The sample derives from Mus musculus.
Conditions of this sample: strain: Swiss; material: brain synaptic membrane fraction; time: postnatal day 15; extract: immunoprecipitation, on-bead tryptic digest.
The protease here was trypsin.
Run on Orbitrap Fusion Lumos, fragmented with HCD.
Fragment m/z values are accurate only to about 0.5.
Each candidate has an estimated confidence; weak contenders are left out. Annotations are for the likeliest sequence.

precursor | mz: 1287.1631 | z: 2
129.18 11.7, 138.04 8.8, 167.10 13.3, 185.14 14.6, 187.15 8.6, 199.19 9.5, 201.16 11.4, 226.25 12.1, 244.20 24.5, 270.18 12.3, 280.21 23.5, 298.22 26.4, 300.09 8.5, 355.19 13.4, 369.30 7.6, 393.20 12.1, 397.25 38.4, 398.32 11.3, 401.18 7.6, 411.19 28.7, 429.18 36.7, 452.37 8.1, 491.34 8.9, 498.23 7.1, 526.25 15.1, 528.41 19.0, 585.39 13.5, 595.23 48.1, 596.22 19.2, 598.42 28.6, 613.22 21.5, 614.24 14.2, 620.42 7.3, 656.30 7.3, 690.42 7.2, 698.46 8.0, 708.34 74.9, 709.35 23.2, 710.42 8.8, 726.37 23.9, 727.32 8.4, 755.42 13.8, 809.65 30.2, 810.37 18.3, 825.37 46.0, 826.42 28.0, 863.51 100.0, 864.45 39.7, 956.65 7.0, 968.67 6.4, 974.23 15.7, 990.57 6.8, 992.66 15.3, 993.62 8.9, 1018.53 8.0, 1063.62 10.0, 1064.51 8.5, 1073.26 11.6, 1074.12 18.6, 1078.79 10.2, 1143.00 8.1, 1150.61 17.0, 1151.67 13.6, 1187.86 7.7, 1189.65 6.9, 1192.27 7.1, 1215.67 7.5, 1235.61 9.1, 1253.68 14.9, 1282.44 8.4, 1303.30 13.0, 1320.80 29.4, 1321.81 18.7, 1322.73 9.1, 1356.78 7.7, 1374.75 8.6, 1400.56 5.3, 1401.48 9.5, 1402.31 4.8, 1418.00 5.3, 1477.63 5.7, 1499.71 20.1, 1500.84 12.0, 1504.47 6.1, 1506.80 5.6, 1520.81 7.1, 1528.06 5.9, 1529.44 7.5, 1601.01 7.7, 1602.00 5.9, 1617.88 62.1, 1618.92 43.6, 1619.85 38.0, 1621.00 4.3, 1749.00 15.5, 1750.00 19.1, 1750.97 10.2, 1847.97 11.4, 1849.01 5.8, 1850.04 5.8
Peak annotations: 863.51 -> y8; 708.34 -> b7-H2O; 1617.88 -> y16; 595.23 -> b6-H2O; 825.37 -> b8; 1618.92 -> y16 M+1; 864.45 -> y8 M+1; 429.18 -> b4; 809.65 -> y16++; 1320.80 -> y13; 411.19 -> b4-H2O; 598.42 -> y5; 826.42 -> b8 M+1; 244.20 -> y2; 726.37 -> b7; 613.22 -> b6; 1750.00 -> y17 M+1; 1321.81 -> y13 M+1; 1150.61 -> y11; 1749.00 -> y17; 992.66 -> y9; 526.25 -> b5; 1253.68 -> b12; 1151.67 -> y11 M+1; 355.19 -> y3-H2O; 226.25 -> y2-H2O; 129.18 -> y1-H2O; 1073.26 -> y21++; 1847.97 -> y18; 1063.62 -> y10; 199.19 -> b2; 1235.61 -> b12-H2O; 993.62 -> y9 M+1; 1064.51 -> y10 M+1; 300.09 -> b3; 727.32 -> b7 M+1; 1601.01 -> y16-NH3; 401.18 -> a4; 498.23 -> a5; 1520.81 -> y15; 956.65 -> b9; 1602.00 -> y16-NH3 M+1; 1849.01 -> y18 M+1
ID: (-17.03)-QSTEPSIVMPSIGLSAEPPAPKEPK, 99%
Mods: cyclisation to pyroglutamate on the N-terminus
Formula: C114H185N27O38S
Monoisotopic mass: 2572.3095 Da
Matched intensity: 59%
Cleavages seen: 16 of 24
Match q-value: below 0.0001
Protein match: Microtubule-associated protein 2 (Map2, P20357)
Position in protein: 237-261
Neutral mass: 2572.312 Da
Residues the ladder does not order: Q1-S2, S11-I12, G13-L14, P18-A20, P21-E23, P24-K25